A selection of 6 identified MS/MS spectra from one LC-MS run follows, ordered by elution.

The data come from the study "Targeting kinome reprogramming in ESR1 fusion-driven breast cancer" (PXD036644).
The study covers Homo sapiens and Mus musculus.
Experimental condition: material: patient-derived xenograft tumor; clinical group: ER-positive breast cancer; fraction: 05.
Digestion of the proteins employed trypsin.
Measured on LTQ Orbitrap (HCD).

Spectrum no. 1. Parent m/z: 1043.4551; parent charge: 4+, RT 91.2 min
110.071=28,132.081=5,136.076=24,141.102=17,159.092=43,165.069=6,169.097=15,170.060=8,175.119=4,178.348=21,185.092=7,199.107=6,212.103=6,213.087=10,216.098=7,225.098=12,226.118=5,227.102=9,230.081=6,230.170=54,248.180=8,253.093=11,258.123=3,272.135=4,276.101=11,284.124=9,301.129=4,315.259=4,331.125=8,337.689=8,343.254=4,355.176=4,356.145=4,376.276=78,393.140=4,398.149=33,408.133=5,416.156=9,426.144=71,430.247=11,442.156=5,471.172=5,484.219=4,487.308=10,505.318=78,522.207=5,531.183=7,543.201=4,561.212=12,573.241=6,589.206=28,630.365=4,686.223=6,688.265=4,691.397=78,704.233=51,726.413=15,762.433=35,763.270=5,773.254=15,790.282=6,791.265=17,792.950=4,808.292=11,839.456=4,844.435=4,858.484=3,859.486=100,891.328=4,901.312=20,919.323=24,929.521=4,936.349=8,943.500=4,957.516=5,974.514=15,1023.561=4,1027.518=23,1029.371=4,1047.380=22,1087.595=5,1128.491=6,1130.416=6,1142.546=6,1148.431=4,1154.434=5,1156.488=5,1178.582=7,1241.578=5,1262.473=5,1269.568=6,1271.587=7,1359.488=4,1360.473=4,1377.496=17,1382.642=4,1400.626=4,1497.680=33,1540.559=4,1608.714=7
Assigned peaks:
- 376.276: y1
- 505.318: y2
- 691.397: y3
- 762.433: y4
- 859.486: y5
- 430.247: y5^2+
- 974.514: y6
- 1087.595: y7
- 792.950: y11^2+
- 943.500: y13^2+
- 1178.582: y17^2+
- 426.144: b3
- 589.206: b4
- 704.233: b5
- 791.265: b6
- 919.323: b7
- 1047.380: b8
- 1148.431: b9
- 1262.473: b10
- 1377.496: b11
- 1540.559: b12
- 487.308: y2-H2O
- 337.689: y3-NH3^2+
- 408.133: b3-H2O
- 686.223: b5-H2O
- 773.254: b6-H2O
- 901.312: b7-H2O
- 1029.371: b8-H2O
- 1130.416: b9-H2O
- 1359.488: b11-H2O
- 1360.473: b11-NH3
- 398.149: a3
- 561.212: a4
- 763.270: a6
- 891.328: a7
- 141.102: internal-PA-CO
- 169.097: internal-PA
- 185.092: internal-DP-CO
- 199.107: internal-PE-CO
- 213.087: internal-DP
- 216.098: internal-SQ
- 225.098: internal-DH-CO
- 226.118: internal-QP
- 227.102: internal-PE
- 253.093: internal-DH
- 258.123: internal-AW
- 272.135: internal-DR
- 276.101: internal-M[Oxidation]Q
- 284.124: internal-DPA
- 301.129: internal-HY
- 331.125: internal-DSQ
- 355.176: internal-PAW
- 356.145: internal-PEE
- 393.140: internal-NDY
- 416.156: internal-DHY
- 471.172: internal-PEED
- 484.219: internal-PAWE
- 531.183: internal-DHYD
- 573.241: internal-DWDR
- 110.071: Imm-H
- 136.076: Imm-Y
- 159.092: Imm-W
- 230.170: intact tag
Hits:
1. [Acetyl]-MDHYDSQQTNDYM[Oxidation]QPEEDWDRDLLLDPAWEK[TMT6plex] | high
Monoisotopic mass: 4169.8098 Da
Share of listed intensity explained: 81%

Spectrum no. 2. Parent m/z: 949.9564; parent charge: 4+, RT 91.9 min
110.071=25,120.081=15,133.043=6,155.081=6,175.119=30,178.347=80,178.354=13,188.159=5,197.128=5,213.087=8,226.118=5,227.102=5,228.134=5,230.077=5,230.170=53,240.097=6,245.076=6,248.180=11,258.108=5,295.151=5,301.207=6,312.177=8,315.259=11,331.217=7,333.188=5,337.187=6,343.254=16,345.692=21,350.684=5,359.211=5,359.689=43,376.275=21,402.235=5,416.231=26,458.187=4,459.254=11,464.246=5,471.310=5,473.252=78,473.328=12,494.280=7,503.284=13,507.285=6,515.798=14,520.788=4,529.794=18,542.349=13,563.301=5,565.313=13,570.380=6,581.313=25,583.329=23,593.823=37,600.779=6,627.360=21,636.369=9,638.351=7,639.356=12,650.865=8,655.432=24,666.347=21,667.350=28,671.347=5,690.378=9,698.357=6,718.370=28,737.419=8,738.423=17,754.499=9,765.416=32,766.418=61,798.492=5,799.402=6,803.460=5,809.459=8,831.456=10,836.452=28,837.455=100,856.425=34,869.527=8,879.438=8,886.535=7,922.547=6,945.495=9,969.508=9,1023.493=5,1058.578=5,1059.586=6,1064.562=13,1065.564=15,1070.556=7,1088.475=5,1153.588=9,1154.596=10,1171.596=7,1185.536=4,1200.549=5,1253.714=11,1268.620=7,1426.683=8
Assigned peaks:
- 175.119: y1
- 312.177: y2
- 583.329: y5
- 698.357: y6
- 799.402: y7
- 856.425: y8
- 969.508: y9
- 1070.556: y10
- 331.217: b1
- 494.280: b2
- 581.313: b3
- 718.370: b4
- 359.689: b4^2+
- 831.456: b5
- 416.231: b5^2+
- 945.495: b6
- 473.252: b6^2+
- 1058.578: b7
- 529.794: b7^2+
- 565.313: b8^2+
- 593.823: b9^2+
- 295.151: y2-NH3
- 1153.588: y11-CH4SO
- 1268.620: y12-CH4SO
- 1426.683: y14-CH4SO
- 563.301: b3-H2O
- 350.684: b4-H2O^2+
- 464.246: b6-H2O^2+
- 520.788: b7-H2O^2+
- 690.378: a4
- 803.460: a5
- 458.187: internal-IDND
- 110.071: Imm-H
- 120.081: Imm-F
- 133.043: Imm-C(cam)
- 230.170: intact tag
- 1059.586: b7 M+1
- 1154.596: y11-CH4SO M+1
Hits:
1. [TMT6plex]-TYSHLNIAGLVGSIDNDFC[Carbamidomethyl]GTDM[Oxidation]TIGTDSALHR | high
Monoisotopic mass: 3795.8035 Da
Share of listed intensity explained: 42%

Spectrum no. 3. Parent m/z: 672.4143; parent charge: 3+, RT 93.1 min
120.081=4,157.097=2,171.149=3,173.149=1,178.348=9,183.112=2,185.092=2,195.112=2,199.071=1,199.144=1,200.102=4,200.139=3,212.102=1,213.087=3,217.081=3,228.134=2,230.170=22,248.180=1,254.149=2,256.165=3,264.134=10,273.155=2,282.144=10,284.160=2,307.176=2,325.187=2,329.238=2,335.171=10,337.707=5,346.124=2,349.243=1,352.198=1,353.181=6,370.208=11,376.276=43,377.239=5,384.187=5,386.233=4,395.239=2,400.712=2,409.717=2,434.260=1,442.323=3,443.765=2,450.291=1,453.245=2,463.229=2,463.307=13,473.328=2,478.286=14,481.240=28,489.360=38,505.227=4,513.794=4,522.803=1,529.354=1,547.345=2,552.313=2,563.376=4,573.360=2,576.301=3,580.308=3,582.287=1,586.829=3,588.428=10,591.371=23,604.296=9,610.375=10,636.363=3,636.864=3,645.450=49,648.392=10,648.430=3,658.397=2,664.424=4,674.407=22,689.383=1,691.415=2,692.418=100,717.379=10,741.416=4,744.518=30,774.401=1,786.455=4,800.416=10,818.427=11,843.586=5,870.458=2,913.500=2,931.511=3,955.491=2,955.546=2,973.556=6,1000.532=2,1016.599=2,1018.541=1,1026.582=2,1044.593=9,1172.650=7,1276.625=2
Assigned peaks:
- 376.276: y1
- 489.360: y2
- 588.428: y3
- 645.450: y4
- 744.518: y5
- 843.586: y6
- 377.239: b1
- 478.286: b2
- 591.371: b3
- 692.418: b4
- 973.556: b7
- 1044.593: b8
- 1172.650: b9
- 573.360: b3-H2O
- 674.407: b4-H2O
- 955.546: b7-H2O
- 1026.582: b8-H2O
- 349.243: a1
- 450.291: a2
- 563.376: a3
- 664.424: a4
- 1016.599: a8
- 157.097: internal-VG
- 171.149: internal-VV-CO
- 185.092: internal-PS
- 195.112: internal-PP
- 199.144: internal-VV
- 200.102: internal-AQ
- 200.139: internal-QV-CO
- 228.134: internal-QV
- 256.165: internal-VVG
- 264.134: internal-PPS-H2O
- 282.144: internal-PPS
- 353.181: internal-PPSA
- 384.187: internal-PSAQ
- 481.240: internal-PPSAQ
- 580.308: internal-PPSAQV
- 120.081: Imm-F
- 230.170: intact tag
Hits:
1. [TMT6plex]-FTITPPSAQVVGVLK[TMT6plex] | high
Monoisotopic mass: 2014.2232 Da
Share of listed intensity explained: 69%

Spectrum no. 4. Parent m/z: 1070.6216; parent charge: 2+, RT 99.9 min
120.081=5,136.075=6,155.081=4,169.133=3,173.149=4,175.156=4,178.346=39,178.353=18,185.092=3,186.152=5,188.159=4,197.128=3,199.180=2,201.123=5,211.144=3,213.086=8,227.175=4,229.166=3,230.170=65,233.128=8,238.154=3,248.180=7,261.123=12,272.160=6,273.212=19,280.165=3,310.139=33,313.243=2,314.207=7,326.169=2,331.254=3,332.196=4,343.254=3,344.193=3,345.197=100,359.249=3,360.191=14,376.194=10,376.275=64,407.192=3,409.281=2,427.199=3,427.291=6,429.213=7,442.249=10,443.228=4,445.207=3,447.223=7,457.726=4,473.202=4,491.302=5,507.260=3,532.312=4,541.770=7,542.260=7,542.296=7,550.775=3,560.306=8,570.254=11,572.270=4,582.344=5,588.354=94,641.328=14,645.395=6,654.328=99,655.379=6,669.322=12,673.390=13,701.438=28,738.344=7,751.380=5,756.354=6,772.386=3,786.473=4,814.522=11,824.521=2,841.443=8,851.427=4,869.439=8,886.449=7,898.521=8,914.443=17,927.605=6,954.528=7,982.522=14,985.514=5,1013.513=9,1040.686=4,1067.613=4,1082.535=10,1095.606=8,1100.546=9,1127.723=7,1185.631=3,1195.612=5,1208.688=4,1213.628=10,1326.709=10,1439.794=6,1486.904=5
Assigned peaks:
- 376.275: y1
- 491.302: y2
- 588.354: y3
- 701.438: y4
- 814.522: y5
- 927.605: y6
- 1040.686: y7
- 1127.723: y8
- 1486.904: y11
- 898.521: y14^2+
- 345.197: b1
- 442.249: b2
- 654.328: b4
- 751.380: b5
- 914.443: b6
- 1013.513: b7
- 1100.546: b8
- 1213.628: b9
- 1326.709: b10
- 1439.794: b11
- 359.249: y1-NH3
- 1082.535: b8-H2O
- 1195.612: b9-H2O
- 886.449: a6
- 985.514: a7
- 1185.631: a9
- 185.092: internal-PD-CO
- 199.180: internal-LL-CO
- 201.123: internal-SL
- 211.144: internal-LP
- 213.086: internal-PD
- 227.175: internal-LL
- 233.128: internal-PY-CO
- 261.123: internal-PY
- 310.139: internal-PPD
- 314.207: internal-SLL
- 326.169: internal-LPD
- 360.191: internal-PYV
- 407.192: internal-PPDP
- 427.291: internal-SLLL
- 447.223: internal-PYVS
- 473.202: internal-PDPY
- 560.306: internal-PYVSL
- 570.254: internal-PPDPY
- 572.270: internal-PDPYV
- 669.322: internal-PPDPYV
- 673.390: internal-PYVSLL
- 136.075: Imm-Y
- 230.170: intact tag
Hits:
1. [TMT6plex]-DPPDPYVSLLLLPDK[TMT6plex] | high
Monoisotopic mass: 2139.2233 Da
Share of listed intensity explained: 71%

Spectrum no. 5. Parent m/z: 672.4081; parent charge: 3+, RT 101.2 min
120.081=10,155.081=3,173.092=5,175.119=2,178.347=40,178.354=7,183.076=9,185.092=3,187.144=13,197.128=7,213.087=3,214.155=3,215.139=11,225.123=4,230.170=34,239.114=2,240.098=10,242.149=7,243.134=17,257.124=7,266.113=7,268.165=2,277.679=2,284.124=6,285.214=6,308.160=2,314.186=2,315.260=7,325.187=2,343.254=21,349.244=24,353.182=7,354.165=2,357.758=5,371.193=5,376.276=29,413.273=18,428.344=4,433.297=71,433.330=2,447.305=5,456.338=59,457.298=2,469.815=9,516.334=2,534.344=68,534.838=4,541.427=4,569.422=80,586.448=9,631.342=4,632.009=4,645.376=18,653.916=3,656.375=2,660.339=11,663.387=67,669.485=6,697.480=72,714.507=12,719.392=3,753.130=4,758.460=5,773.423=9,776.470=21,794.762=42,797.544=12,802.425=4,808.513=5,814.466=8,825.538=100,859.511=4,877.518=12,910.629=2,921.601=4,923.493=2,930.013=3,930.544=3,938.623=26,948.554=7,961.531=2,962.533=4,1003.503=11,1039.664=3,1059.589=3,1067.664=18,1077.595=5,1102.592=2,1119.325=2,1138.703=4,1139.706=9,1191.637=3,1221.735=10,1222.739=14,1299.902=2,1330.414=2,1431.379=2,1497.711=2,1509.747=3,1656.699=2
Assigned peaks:
- 376.276: y1
- 433.297: y2
- 534.344: y3
- 663.387: y4
- 776.470: y5
- 877.518: y6
- 948.554: y7
- 1077.595: y8
- 343.254: b1
- 456.338: b2
- 569.422: b3
- 697.480: b4
- 825.538: b5
- 938.623: b6
- 1067.664: b7
- 1138.703: b8
- 516.334: y3-H2O
- 645.376: y4-H2O
- 758.460: y5-H2O
- 859.511: y6-H2O
- 930.544: y7-H2O
- 1059.589: y8-H2O
- 808.513: b5-NH3
- 921.601: b6-NH3
- 1221.735: b9-H2O
- 315.260: a1
- 428.344: a2
- 541.427: a3
- 669.485: a4
- 797.544: a5
- 910.629: a6
- 1039.664: a7
- 155.081: internal-AT-H2O
- 173.092: internal-AT
- 187.144: internal-TL-CO
- 197.128: internal-TL-H2O
- 214.155: internal-LQ-CO
- 215.139: internal-TL
- 225.123: internal-LE-H2O
- 242.149: internal-LQ
- 243.134: internal-LE
- 257.124: internal-QQ
- 353.182: internal-QLE-H2O
- 371.193: internal-QLE
- 230.170: intact tag
- 1222.739: b9-H2O M+1
Hits:
1. [TMT6plex]-LLLQQLEATLETGK[TMT6plex] | high
Monoisotopic mass: 2014.2080 Da
Share of listed intensity explained: 72%

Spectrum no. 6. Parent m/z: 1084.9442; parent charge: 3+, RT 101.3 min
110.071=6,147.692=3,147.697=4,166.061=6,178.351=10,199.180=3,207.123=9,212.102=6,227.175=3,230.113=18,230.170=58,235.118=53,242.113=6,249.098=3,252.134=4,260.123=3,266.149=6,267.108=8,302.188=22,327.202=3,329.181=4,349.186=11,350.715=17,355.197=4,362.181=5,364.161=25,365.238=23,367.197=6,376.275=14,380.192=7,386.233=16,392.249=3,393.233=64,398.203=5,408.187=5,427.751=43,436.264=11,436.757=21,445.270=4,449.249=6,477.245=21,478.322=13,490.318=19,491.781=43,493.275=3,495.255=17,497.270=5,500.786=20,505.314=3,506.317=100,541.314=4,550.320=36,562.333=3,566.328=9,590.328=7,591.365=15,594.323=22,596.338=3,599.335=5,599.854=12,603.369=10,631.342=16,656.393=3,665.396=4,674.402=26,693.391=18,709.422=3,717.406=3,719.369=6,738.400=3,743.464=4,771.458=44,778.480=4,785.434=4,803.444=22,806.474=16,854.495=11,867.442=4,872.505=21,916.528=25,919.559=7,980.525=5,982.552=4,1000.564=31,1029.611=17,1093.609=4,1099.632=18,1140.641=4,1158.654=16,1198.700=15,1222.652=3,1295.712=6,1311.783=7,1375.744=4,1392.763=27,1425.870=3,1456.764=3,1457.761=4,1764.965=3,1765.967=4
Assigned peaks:
- 376.275: y1
- 490.318: y2
- 591.365: y3
- 738.400: y4
- 867.442: y5
- 980.525: y6
- 1093.609: y7
- 1222.652: y8
- 1456.764: y10
- 785.434: y11^2+
- 393.233: b1
- 506.317: b2
- 603.369: b3
- 771.458: b5
- 872.505: b6
- 1000.564: b7
- 1099.632: b8
- 1198.700: b9
- 1311.783: b10
- 674.402: y4-CH4SO
- 803.444: y5-CH4SO
- 916.528: y6-CH4SO
- 1029.611: y7-CH4SO
- 1158.654: y8-CH4SO
- 1295.712: y9-CH4SO
- 1392.763: y10-CH4SO
- 1764.965: y14-CH4SO
- 854.495: b6-H2O
- 982.552: b7-H2O
- 365.238: a1
- 478.322: a2
- 743.464: a5
- 242.113: internal-SAT-H2O
- 260.123: internal-SAT
- 266.149: internal-PPA
- 327.202: internal-QVV
- 329.181: internal-TQV
- 362.181: internal-HEI-H2O
- 364.161: internal-PHE
- 367.197: internal-PPAT
- 380.192: internal-HEI
- 398.203: internal-PATQ
- 449.249: internal-TLPH
- 477.245: internal-LPHE
- 493.275: internal-HEIL
- 495.255: internal-PPATQ
- 497.270: internal-PATQV
- 590.328: internal-PHEIL
- 594.323: internal-PPATQV
- 596.338: internal-PATQVV
- 719.369: internal-PHEILE
- 110.071: Imm-H
- 230.170: intact tag
- 1457.761: y10 M+1
- 1765.967: y14-CH4SO M+1
Hits:
1. [TMT6plex]-YLPPATQVVLISATLPHEILEM[Oxidation]TNK[TMT6plex] | high
Monoisotopic mass: 3251.8245 Da
Share of listed intensity explained: 61%